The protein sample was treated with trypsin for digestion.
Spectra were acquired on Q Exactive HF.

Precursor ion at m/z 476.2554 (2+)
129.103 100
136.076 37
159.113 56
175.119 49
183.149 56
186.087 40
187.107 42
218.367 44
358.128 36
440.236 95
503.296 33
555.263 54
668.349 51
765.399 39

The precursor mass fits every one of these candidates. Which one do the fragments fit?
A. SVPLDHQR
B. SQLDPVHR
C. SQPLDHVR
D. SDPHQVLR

Answer: A

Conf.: very high
Peak labels: 159.113 (a2); 175.119 (y1); 187.107 (b2); 440.236 (y3); 555.263 (y4); 668.349 (y5); 765.399 (y6)